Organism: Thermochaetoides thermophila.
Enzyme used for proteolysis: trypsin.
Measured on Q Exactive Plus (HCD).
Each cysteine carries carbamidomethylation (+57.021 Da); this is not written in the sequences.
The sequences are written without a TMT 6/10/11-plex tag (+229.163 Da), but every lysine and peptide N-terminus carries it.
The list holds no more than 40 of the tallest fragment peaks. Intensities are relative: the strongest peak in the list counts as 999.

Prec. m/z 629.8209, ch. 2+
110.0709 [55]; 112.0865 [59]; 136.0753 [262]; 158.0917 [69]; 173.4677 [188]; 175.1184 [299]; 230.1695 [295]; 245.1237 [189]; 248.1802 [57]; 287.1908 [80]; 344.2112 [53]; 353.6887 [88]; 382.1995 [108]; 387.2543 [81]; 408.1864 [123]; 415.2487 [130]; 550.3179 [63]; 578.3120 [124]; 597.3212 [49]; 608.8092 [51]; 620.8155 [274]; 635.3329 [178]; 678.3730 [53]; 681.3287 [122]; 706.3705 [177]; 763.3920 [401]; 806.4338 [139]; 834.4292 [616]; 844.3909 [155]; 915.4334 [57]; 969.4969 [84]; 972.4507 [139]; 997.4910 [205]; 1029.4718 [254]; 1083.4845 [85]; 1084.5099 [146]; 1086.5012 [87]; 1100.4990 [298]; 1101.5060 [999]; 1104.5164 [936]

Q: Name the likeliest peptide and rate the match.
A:
#1 GGAYGAGAYSR	0.99

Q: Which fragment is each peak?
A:
| m/z | ion |
|---|---|
| 175.12 | y1+ |
| 681.33 | y7+ |
| 844.39 | y8+ |
| 915.43 | y9+ |
| 972.45 | y10+ |
| 287.19 | b1+ |
| 344.21 | b2+ |
| 415.25 | b3+ |
| 578.31 | b4+ |
| 635.33 | b5+ |
| 706.37 | b6+ |
| 763.39 | b7+ |
| 834.43 | b8+ |
| 997.49 | b9+ |
| 158.09 | y1-NH3+ |
| 245.12 | y2-NH3+ |
| 408.19 | y3-NH3+ |
| 387.25 | a3+ |
| 550.32 | a4+ |
| 678.37 | a6+ |
| 806.43 | a8+ |
| 969.50 | a9+ |
| 620.82 | prec-H2O++ |
| 112.09 | R-NH3 immonium |
| 136.08 | Y immonium |
| 230.17 | intact tag |

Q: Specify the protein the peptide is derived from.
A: Presequence protease, mitochondrial (CTHT_0066280, G0SGG8, Chaetomium thermophilum), residues 867 to 877.

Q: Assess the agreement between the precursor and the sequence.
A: The theoretical m/z is 629.8225, which gives an error of -2.6 ppm.

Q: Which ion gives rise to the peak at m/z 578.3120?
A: Peak at m/z 578.3120, assigned b4+: the first 4 residues (GGAY), charge 1+.

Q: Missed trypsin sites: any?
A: Count: 0.